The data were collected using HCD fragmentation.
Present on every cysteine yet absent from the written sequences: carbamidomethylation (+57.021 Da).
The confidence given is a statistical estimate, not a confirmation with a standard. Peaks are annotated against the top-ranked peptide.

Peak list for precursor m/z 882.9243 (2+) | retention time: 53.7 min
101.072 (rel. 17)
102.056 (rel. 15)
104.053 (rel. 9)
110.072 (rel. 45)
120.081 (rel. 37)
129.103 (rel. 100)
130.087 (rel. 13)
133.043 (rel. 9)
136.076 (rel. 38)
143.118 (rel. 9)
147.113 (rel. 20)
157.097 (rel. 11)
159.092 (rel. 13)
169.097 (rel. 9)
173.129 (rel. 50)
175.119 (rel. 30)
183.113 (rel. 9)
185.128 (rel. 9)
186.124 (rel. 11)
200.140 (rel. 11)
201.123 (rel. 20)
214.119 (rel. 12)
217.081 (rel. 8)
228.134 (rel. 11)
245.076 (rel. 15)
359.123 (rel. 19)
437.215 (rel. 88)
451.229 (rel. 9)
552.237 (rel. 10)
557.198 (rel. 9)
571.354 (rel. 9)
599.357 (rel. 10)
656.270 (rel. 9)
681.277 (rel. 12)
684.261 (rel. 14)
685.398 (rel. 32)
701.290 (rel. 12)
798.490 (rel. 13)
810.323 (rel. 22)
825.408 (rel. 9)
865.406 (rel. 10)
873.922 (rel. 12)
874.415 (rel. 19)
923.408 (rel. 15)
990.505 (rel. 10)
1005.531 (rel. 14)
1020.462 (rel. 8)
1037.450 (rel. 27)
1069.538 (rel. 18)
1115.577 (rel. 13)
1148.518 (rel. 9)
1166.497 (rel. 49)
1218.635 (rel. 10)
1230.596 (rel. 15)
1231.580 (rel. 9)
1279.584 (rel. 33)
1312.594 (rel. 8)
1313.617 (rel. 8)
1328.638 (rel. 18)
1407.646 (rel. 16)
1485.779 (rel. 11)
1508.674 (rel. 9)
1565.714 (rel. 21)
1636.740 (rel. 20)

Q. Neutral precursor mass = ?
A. Multiplying (m/z − 1.00728) by 2 gives a neutral mass of 1763.834 Da.

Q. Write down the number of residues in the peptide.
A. A total of 15 residues.

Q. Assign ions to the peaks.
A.
Q immonium	101.072
E immonium	102.056
F immonium	120.081
b2-17	183.113
b2	200.140
y3	437.215
y4	552.237
a6	571.354
b6	599.357
y5	681.277
y6	810.323
b8-17	825.408
precursor-18^2	873.922
precursor-17^2	874.415
y7	923.408
y8	1037.450
y9	1166.497
y10	1279.584
b12	1328.638
y11	1407.646
y12	1508.674
y13	1565.714
y14	1636.740

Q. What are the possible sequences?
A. KAGTQIENIEEDFRN[Deamidated]
Posterior probability: 99%

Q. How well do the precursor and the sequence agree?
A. Theoretical m/z = 882.9236, thus error = +0.8 ppm.

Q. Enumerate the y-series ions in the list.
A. y3, y4, y5, y6, y7, y8, y9, y10, y11, y12, y13 and y14.

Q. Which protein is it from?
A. Alpha-actinin-2 (ACTN2, P35609), residues 54 to 68; number of other genes with the same peptide: 1.

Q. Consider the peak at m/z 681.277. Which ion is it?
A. The identity of the m/z 681.277 peak is y5: the last 5 residues (EDFRN), charge 1+.